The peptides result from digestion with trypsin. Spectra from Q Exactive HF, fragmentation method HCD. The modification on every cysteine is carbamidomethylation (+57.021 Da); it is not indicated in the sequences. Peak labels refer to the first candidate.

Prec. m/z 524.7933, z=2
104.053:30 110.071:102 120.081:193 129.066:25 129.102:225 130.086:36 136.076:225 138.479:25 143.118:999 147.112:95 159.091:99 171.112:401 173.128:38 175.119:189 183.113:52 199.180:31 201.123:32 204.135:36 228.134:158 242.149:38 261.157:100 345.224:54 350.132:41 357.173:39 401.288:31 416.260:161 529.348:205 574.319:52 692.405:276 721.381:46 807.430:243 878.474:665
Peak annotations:
129.066	internal AG
136.076	Y immonium
143.118	a2
171.112	b2
175.119	y1
242.149	b3
345.224	y3
350.132	internal ADY
357.173	b4
416.260	y4
529.348	y5
692.405	y6
807.430	y7
878.474	y8
Peptide: AVADYIAGLR, probability 0.99
Formula: C47H77N13O14 | Intensity explained: 72% | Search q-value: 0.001 | Neutral mass: 1047.572 Da | Order taken from the database: A1-V2, G8-L9